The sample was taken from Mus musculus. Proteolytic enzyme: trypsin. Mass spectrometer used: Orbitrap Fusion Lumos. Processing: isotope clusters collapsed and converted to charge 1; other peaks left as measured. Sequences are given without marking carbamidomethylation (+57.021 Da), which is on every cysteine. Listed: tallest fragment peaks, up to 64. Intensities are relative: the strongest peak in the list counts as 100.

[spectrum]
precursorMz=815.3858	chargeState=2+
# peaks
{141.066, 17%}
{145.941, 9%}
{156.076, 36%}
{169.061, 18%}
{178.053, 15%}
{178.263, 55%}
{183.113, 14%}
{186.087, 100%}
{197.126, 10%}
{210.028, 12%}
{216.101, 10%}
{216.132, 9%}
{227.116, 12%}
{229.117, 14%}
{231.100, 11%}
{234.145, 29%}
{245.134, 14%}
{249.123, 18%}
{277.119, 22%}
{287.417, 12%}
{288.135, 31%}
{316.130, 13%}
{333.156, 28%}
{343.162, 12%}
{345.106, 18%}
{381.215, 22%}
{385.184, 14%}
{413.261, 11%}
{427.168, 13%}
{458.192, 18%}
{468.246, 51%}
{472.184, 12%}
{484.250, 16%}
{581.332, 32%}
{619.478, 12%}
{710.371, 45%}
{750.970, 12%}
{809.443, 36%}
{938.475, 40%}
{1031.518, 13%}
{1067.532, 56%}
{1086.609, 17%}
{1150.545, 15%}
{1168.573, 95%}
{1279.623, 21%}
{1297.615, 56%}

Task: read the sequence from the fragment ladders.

Precursor (2+) at m/z 815.3858: neutral mass 1628.757 Da.

y series, read from the C-terminus, starting from water plus a proton (19.018):
y2 234.145: +215.127 = possibly K + S (order not shown)
y3 381.215: +147.070 = F
y4 468.246: +87.031 = S
y5 581.332: +113.086 = L/I
y6 710.371: +129.039 = E
y7 809.443: +99.072 = V
y8 938.475: +129.032 = E
y9 1067.532: +129.057 = E
y10 1168.573: +101.041 = T
y11 1297.615: +129.042 = E
What is left from the last y ion to MH+: 332.15 = a gap, left open

b ladder (N-terminus first), start = proton (1.007):
b2 186.087: +185.080 = possibly A + N, or G + Q (order not shown)
b3 333.156: +147.069 = F

Sequence with mass gaps: {185.080}FETEEVELSF{215.127}. L is written for L/I.

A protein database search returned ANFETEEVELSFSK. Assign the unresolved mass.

- AN: calculated 185.080, observed 185.080
- SK: calculated 215.127, observed 215.127
Its calculated mass is 1628.757 Da, and the precursor gives 1628.757.

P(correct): 0.99
Ions assigned: 186.087 -> b2, 1168.573 -> y10, 1067.532 -> y9, 1297.615 -> y11, 468.246 -> y4, 710.371 -> y6, 938.475 -> y8, 809.443 -> y7, 581.332 -> y5, 234.145 -> y2, 333.156 -> b3, 277.119 -> internal-FE, 381.215 -> y3, 249.123 -> internal-FE-CO, 169.061 -> b2-NH3, 229.117 -> internal-EV, 316.130 -> b3-NH3, 231.100 -> internal-ET, 216.132 -> y2-H2O